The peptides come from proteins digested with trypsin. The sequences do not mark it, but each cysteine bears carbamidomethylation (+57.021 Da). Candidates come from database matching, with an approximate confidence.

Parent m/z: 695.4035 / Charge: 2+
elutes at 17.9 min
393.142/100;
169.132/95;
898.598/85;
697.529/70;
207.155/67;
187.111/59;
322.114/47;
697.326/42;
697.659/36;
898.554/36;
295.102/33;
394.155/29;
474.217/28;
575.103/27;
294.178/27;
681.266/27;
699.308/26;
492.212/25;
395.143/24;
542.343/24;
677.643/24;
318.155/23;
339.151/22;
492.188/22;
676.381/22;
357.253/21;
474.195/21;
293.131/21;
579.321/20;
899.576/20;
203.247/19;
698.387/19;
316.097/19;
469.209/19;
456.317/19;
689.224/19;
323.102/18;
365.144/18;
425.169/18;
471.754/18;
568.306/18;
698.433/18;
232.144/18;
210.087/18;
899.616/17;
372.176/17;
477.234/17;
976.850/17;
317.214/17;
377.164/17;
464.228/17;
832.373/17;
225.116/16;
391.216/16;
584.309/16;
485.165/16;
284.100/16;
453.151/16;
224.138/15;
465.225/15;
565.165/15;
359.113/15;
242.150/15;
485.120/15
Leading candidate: SSM[Oxidation]AVPFVVVPLK
Assignment confidence: very likely
Mods: oxidation on M3; Elemental formula: C65H108N14O17S; Theoretical neutral mass: 1388.7738 Da; Intensity explained: 11%; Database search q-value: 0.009
Peak identities: 357.253 -> y3, 393.142 -> b4, 456.317 -> y4, 474.195 -> b5-H2O, 492.212 -> b5